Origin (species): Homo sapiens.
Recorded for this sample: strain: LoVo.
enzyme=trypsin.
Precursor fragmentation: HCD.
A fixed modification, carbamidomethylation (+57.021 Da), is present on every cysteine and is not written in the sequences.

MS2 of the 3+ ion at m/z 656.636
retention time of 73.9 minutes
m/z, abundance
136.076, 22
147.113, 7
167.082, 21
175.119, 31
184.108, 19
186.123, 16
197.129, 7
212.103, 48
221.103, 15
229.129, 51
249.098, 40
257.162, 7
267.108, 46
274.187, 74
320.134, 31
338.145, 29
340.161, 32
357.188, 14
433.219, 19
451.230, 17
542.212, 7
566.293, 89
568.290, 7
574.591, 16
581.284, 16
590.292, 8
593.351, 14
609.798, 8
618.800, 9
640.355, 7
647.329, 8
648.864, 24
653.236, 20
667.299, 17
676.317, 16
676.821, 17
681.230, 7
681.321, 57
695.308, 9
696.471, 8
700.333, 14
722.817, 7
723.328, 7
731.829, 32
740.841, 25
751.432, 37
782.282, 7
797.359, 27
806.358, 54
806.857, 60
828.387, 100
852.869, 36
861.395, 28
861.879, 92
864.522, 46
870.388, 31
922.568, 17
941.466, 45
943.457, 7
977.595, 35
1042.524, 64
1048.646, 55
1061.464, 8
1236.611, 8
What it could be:
#1 (+43.01)-GKQMEDGHTLFDYEVR [99%]
Theoretical neutral mass: 1966.8843 Da
Matched intensity: 59%
Bond coverage: 13 of 15
Protein match: E3 ubiquitin-protein ligase UHRF1 (UHRF1, Q96T88)
Organism: Homo sapiens
Residues the ladder does not order: G1-K2, Y13-E14
Peak identities: y6 828.387, y14-NH3^2+ 861.879, y4 566.293, y2 274.187, y8 1042.524, y13^2+ iso1 806.857, y5 681.321, y13^2+ 806.358, b2 229.129, b2-NH3 212.103, y7 941.466, b3-NH3 340.161, y12-H2O^2+ 731.829, y1 175.119, y14^2+ 870.388, y13-H2O^2+ 797.359, y12^2+ 740.841, Y immonium 136.076, y11^2+ iso1 676.821, y11^2+ 676.317, y9-H2O^2+ 581.284, b3 357.188, y10^2+ 618.800, y10-H2O^2+ 609.798, y10 1236.611, y9^2+ 590.292, y2-NH3 257.162